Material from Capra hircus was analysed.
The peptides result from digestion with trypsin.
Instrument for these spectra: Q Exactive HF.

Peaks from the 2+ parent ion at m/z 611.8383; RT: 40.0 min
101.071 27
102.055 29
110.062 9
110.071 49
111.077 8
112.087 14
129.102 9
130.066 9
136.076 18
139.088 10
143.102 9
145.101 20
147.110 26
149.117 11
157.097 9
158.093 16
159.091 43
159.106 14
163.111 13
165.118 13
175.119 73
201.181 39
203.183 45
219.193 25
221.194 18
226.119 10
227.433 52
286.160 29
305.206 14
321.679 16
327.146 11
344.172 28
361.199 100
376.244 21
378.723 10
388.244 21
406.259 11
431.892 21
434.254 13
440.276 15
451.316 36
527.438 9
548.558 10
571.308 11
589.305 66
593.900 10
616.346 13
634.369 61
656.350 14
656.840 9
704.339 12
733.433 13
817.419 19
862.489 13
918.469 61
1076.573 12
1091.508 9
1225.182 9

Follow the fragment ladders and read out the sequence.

The precursor at m/z 611.8383, charge 2+, has a neutral mass of 1221.662 Da.

y series read C-terminus first; origin at water plus a proton (19.018):
y1 175.119: +156.101 = R
y2 361.199: +186.080 = W
y4 589.305: +228.106 = a mass that would fit D + L/I, or E + V, or M + P
y5 704.339: +115.034 = D
y6 817.419: +113.080 = L/I
From the last y ion up to MH+: 405.25 = T with the terminal +304.21

Series: b; read from: N-terminus; start: a proton (1.007):
b1 406.259: +405.252 = T with the terminal +304.21
b3 634.369: +228.110 = a mass that would fit D + L/I, or E + V, or M + P
b4 733.433: +99.064 = V
b5 862.489: +129.056 = E
Interval from the last b ion to the full peptide (MH+ less H2O): 342.17 = a mass that would fit R + W

Result: [iTRAQ8plex]-TLDVEWR, 1221.666 Da (calculated). Note that the steps do not separate L from I.

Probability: 0.98
Annotated peaks: imm. E at 102.055, imm. R-NH3 at 112.087, y1-NH3 at 158.093, imm. W at 159.091, y1 at 175.119, y2-NH3 at 344.172, y2 at 361.199, b1 at 406.259, y4-H2O at 571.308, y4 at 589.305, b3 at 634.369, y5 at 704.339, b4 at 733.433, y6 at 817.419, b5 at 862.489